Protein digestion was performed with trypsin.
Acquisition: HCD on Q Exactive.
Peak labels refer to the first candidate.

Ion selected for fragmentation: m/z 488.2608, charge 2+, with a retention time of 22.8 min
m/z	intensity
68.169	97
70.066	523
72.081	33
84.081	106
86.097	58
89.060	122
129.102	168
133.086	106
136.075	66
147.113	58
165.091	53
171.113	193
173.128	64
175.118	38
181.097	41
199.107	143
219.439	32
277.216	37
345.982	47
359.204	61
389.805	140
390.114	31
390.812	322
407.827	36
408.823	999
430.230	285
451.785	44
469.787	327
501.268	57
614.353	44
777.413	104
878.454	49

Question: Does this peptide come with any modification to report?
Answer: No.

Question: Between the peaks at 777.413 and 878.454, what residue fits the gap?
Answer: Gap 101.041: threonine (T), residue mass 101.048.

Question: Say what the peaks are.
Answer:
147.11 → y1
430.23 → y4
501.27 → y5
614.35 → y6
777.41 → y7
878.45 → y8
199.11 → b2
129.10 → y1-H2O
181.10 → b2-H2O
171.11 → a2
70.07 → P immonium
84.08 → K-NH3 immonium
86.10 → L/I immonium
136.08 → Y immonium

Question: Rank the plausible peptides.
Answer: PTYLAPGEK
P(correct): 99%
Runners-up: none

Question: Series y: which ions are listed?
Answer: y1, y4, y5, y6, y7 and y8.

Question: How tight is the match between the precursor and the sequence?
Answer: Referenced to the computed m/z of 488.2609, the error is -0.3 ppm.

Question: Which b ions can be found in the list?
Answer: b2.